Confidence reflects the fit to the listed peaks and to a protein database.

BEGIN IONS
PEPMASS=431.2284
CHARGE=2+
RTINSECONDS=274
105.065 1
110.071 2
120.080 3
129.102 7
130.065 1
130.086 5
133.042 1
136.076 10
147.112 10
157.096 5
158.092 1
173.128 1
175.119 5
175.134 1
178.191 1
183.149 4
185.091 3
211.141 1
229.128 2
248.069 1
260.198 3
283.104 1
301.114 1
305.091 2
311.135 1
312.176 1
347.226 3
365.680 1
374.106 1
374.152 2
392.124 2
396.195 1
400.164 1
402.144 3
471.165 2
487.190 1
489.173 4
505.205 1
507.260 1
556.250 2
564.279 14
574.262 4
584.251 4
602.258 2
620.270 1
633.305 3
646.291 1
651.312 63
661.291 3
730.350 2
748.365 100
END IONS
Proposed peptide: IPSGC(+57.02)SLK
Assignment confidence: confident
Modified residues: carbamidomethylation on C5
Formula: C36H64N10O12S
Calculated monoisotopic mass: 860.4426 Da
Mass error: -0.4 ppm
Intensity explained: 83%
Bond coverage: 7 of 7
Residues whose order the peaks leave open: none
Peak labels: 129.102 (y1-H2O); 130.086 (y1-NH3); 133.042 (immonium C(cam)); 147.112 (y1); 157.096 (internal PS-CO); 183.149 (a2); 185.091 (internal PS); 211.141 (b2); 248.069 (internal C(+57.02)S); 260.198 (y2); 305.091 (internal SGC(+57.02)); 347.226 (y3); 365.680 (y7-H2O 2+); 392.124 (internal SGC(+57.02)S); 402.144 (internal PSGC(+57.02)); 489.173 (internal PSGC(+57.02)S); 507.260 (y4); 564.279 (y5); 574.262 (a6); 584.251 (b6-H2O); 602.258 (b6); 633.305 (y6-H2O); 651.312 (y6); 730.350 (y7-H2O); 748.365 (y7)

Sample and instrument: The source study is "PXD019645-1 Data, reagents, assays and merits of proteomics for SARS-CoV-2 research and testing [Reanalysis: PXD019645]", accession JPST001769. The digesting enzyme was trypsin. Note that the instrument was Orbitrap Fusion Lumos.